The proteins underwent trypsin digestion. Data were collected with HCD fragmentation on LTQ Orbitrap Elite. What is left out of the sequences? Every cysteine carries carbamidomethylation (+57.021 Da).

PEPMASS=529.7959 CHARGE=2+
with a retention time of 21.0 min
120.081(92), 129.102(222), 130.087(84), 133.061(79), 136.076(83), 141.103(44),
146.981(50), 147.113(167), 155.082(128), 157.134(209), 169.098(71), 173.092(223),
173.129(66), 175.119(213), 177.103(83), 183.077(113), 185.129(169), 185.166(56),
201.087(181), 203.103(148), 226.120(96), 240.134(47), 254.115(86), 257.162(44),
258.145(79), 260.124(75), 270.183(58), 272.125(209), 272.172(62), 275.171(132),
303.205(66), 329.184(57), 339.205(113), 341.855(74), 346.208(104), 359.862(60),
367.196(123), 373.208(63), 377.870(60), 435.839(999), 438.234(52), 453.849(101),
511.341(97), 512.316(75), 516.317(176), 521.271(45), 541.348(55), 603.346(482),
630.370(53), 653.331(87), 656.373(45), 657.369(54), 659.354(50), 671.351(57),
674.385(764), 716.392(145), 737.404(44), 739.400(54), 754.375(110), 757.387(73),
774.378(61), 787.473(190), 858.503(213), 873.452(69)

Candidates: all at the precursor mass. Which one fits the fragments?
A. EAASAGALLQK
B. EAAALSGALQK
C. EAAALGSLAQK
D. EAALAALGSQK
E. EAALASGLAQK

Chosen: E (EAALASGLAQK).

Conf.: very high, 99%
Fragment ions: [(129.102, "y1-H2O"), (130.087, "y1-NH3"), (147.113, "y1"), (157.134, "int AL-CO"), (173.092, "a2"), (183.077, "b2-H2O"), (185.129, "int AL"), (201.087, "b2"), (254.115, "b3-H2O"), (257.162, "y2-H2O"), (258.145, "y2-NH3"), (272.125, "b3"), (275.171, "y2"), (329.184, "y3-NH3"), (346.208, "y3"), (367.196, "b4-H2O"), (438.234, "b5-H2O"), (516.317, "y5"), (603.346, "y6"), (656.373, "y7-H2O"), (674.385, "y7"), (787.473, "y8"), (858.503, "y9")]